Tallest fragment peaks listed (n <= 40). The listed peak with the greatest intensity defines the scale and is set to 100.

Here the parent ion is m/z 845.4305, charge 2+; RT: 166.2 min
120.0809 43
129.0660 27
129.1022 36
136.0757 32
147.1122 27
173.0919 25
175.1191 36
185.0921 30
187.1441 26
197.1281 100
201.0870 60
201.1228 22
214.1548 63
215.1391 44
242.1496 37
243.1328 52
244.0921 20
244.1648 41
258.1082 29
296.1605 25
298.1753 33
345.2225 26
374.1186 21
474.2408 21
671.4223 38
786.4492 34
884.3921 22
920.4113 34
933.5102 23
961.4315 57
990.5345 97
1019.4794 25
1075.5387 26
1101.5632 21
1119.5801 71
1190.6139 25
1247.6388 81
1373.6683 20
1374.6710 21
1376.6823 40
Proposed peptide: EALEGAEGFDVNIVAR - very strong
Formula: C73H116N20O26; Theoretical neutral mass: 1688.8370 Da; Explained intensity: 53%; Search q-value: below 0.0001; From protein: Titin isoform X1 (ttn.2, A0AC58GHF7); Location: 14820-14835; Protein's organism: Danio rerio
Interpreted peaks: 175.1191 = y1, 345.2225 = y3, 671.4223 = y6, 786.4492 = y7, 933.5102 = y8, 990.5345 = y9, 1119.5801 = y10, 1190.6139 = y11, 1247.6388 = y12, 1376.6823 = y13, 201.0870 = b2, 1101.5632 = y10-H2O, 296.1605 = b3-H2O, 173.0919 = a2, 129.0660 = GA internal, 215.1391 = LE-CO internal, 243.1328 = LE internal, 258.1082 = EGA internal, 120.0809 = F immonium

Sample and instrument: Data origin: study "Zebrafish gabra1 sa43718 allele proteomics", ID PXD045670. Source species: Danio rerio. Protein digestion was performed with trypsin. The peptides were measured on Q Exactive.